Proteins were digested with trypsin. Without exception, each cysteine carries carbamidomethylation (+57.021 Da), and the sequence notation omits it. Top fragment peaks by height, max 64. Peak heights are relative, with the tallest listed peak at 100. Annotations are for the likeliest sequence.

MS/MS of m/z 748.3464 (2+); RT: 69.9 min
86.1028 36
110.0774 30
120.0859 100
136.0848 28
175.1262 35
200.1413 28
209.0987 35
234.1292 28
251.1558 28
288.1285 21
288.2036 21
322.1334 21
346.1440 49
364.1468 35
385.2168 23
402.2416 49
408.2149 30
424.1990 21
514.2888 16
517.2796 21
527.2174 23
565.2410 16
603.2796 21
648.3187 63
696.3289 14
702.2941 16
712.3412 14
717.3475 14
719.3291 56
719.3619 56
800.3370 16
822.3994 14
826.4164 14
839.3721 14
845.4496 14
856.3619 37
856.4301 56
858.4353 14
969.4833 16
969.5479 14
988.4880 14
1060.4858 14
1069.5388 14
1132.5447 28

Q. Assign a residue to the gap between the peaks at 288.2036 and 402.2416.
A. Peak-to-peak difference 114.0380; matches asparagine (N), residue mass 114.0429.

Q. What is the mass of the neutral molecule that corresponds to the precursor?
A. Computed: 1494.678 Da. Method: (m/z − 1.00728) × 2.

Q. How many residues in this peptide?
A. Residues: 12.

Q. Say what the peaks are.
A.
y(5) 648.3187
y(6) 719.3619
y(7) 856.4301
b(3)-H2O 346.1440
y(3) 402.2416
b(3) 364.1468
y(9) 1132.5447
y(3)-NH3 385.2168
b(4) 527.2174
y(4) 517.2796
y(2) 288.2036
y(8) 969.4833
y(7)-NH3 839.3721

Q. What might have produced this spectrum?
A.
1. ESFYIHAMDNIR [very strong, 99%]

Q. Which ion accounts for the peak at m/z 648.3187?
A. The ion y(5) accounts for m/z 648.3187: the last 5 residues (MDNIR), charge 1+.

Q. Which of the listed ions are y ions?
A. y2, y3, y4, y5, y6, y7, y8 and y9.

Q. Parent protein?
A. Purine-nucleoside phosphorylase (EC518_00225, A0A438Y1B3, Helicobacter pylori), residues 369 to 380 (not unique: other genes encoding it, 33).

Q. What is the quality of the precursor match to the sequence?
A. m/z (calc) = 748.3536; error = -9.6 ppm.